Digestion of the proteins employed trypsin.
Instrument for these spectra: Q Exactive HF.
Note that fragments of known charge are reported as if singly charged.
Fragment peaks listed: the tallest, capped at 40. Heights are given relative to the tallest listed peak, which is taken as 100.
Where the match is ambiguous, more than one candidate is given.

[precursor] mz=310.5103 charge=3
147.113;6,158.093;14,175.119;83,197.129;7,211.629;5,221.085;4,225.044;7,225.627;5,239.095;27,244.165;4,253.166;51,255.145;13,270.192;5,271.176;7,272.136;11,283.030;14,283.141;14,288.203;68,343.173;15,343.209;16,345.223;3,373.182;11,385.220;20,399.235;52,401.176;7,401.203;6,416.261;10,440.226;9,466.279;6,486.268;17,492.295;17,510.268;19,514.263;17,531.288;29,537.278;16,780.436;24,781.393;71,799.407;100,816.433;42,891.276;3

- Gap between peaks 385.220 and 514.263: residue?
  Between the peaks lies a gap of 129.043, matching glutamate (E), for which the residue mass is 129.043.

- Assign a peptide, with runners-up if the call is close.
  LRDEQLR 0.99

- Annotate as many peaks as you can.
  799.407: y6-NH3 | 175.119: y1 | 288.203: y2 | 399.235: y3-NH3 | 253.166: b2-NH3 | 816.433: y6 | 385.220: b3 | 486.268: a4 | 514.263: b4 | 158.093: y1-NH3 | 272.136: internal RD | 416.261: y3 | 401.176: internal RDE | 271.176: y2-NH3 | 270.192: b2

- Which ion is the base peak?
  m/z 799.407 is labelled y6-NH3, which refers to the last 6 residues (RDEQLR), charge 1+ after loss of ammonia.

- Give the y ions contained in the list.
  y1, y2, y3 and y6.

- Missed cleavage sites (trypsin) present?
  No cut occurred after R2, so the count is 1.